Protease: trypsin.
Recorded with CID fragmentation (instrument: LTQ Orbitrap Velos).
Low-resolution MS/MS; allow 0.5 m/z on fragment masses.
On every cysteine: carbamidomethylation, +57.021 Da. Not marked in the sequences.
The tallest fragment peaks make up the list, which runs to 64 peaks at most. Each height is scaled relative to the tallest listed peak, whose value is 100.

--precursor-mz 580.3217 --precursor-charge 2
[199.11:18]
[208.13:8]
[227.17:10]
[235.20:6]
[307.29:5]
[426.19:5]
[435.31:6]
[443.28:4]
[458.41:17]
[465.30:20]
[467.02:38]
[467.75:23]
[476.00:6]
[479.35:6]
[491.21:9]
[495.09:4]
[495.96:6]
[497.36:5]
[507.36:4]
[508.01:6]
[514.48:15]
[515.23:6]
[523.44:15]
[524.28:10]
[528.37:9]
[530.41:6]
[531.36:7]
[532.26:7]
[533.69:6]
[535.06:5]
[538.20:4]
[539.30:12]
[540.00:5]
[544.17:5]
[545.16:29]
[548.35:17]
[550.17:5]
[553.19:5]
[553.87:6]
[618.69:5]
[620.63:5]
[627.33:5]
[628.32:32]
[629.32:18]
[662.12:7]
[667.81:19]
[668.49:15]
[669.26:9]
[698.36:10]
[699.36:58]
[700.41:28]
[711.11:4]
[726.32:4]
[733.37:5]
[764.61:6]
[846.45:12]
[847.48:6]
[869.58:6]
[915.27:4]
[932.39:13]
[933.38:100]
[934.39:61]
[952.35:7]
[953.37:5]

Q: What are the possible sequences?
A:
1. LLSM[Oxidation]AYSAVGK[Label:2H(4)] - firm

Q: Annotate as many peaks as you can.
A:
199.11: a2+
208.13: y2+
227.17: b2+
307.29: y3+
443.28: b4-H2O+
458.41: y9-H2O++
465.30: y5+
467.02: y9++
532.26: b5+
628.32: y6+
699.36: y7+
700.41: y7+ isotope
846.45: y8+
847.48: y8+ isotope
933.38: y9+
934.39: y9+ isotope

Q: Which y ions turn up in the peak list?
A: y2, y3, y5, y6, y7, y8 and y9.